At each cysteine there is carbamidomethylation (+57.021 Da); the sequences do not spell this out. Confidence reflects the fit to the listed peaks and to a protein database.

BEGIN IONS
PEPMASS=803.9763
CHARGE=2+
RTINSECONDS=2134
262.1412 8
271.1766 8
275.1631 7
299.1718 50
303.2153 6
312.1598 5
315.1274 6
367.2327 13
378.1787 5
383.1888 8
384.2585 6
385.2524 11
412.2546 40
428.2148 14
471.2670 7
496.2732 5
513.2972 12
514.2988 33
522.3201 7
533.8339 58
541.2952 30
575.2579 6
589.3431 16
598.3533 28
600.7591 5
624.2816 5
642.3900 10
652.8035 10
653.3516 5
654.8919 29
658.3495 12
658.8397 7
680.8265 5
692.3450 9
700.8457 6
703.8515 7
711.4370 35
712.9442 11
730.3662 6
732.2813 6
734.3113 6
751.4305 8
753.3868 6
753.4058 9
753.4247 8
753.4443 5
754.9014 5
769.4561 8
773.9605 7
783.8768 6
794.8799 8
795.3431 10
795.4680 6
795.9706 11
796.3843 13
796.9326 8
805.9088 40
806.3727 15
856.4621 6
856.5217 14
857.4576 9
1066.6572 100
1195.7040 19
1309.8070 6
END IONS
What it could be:
#1 ANIIEPITLKPLER (99%)
Modifications: none
Theoretical neutral mass: 1605.9454 Da
Matched intensity: 57%
Cleavages seen: 7 of 13
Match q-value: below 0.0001
From protein: Deoxyuridine 5'-triphosphate nucleotidohydrolase (dut, A0A1G5BW74)
Position in protein: 28-41
Observed mass: 1605.938 Da
Residues whose order the peaks leave open: A1-N2, P6-I7, T8-L9, P11-R14
Ions assigned: 514.30 is y4+; 642.39 is y5+; 856.52 is y7+; 1066.66 is y9+; 533.83 is y9++; 1195.70 is y10+; 598.35 is y10++; 654.89 is y11++; 711.44 is y12++; 299.17 is b3+; 412.25 is b4+; 541.30 is b5+; 751.43 is b7+; 589.34 is y10-H2O++; 271.18 is a3+; 384.26 is a4+; 513.30 is a5+; 795.47 is parent-NH3++; 795.97 is parent-NH3++ M+1

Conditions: Sampled organism(s): Flavobacterium sp. F52. Recorded for this sample: strain: DSM2064 (UW101); material: whole cells; medium: minimal A medium with xyloglucan. The digesting enzyme was trypsin. Note that the instrument was Orbitrap Fusion.